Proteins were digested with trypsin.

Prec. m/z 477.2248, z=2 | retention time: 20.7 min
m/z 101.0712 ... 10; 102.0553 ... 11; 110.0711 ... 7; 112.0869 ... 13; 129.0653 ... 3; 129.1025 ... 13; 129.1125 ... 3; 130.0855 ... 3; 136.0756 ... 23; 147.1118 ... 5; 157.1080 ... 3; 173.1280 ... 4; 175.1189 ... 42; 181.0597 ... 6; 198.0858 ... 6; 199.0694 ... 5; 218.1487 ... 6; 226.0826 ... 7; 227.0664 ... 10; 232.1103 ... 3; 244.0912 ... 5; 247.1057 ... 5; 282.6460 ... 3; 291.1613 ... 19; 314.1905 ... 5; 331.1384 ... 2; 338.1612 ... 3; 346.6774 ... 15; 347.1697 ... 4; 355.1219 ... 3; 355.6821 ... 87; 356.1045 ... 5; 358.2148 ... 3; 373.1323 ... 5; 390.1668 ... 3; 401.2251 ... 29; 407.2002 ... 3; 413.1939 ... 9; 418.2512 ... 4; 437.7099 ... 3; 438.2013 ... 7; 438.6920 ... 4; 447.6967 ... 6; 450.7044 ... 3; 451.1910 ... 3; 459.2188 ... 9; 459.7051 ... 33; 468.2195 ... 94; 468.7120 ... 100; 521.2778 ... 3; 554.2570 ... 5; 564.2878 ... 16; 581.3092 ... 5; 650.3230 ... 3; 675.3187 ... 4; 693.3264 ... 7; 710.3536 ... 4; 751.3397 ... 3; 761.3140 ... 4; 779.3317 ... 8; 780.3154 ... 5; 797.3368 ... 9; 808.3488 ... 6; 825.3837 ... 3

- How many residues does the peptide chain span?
  Residue count: 7.

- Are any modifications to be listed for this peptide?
  No modification to report.

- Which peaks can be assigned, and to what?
  175.1189 = y(1) | 418.2512 = y(3) | 581.3092 = y(4) | 291.1613 = y(4)²⁺ | 710.3536 = y(5) | 355.6821 = y(5)²⁺ | 825.3837 = y(6) | 413.1939 = y(6)²⁺ | 244.0912 = b(2) | 373.1323 = b(3) | 779.3317 = b(6) | 390.1668 = b(6)²⁺ | 157.1080 = y(1)-H2O | 314.1905 = y(2)-NH3 | 401.2251 = y(3)-NH3 | 564.2878 = y(4)-NH3 | 282.6460 = y(4)-NH3²⁺ | 693.3264 = y(5)-NH3 | 346.6774 = y(5)-H2O²⁺ | 347.1697 = y(5)-NH3²⁺ | 808.3488 = y(6)-NH3 | 226.0826 = b(2)-H2O | 227.0664 = b(2)-NH3 | 355.1219 = b(3)-H2O | 356.1045 = b(3)-NH3 | 761.3140 = b(6)-H2O | 101.0712 = a(1) | 468.2195 = precursor-H2O²⁺ | 468.7120 = precursor-NH3²⁺ | 407.2002 = int YSR | 102.0553 = immonium E | 112.0869 = immonium R-NH3 | 129.1125 = immonium R | 136.0756 = immonium Y

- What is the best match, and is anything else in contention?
  QDEYSRR
Confidence: 98%
Lower-ranked matches: none found

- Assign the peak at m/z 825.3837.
  Peak m/z 825.3837 -> y(6): the last 6 residues (DEYSRR), charge 1+.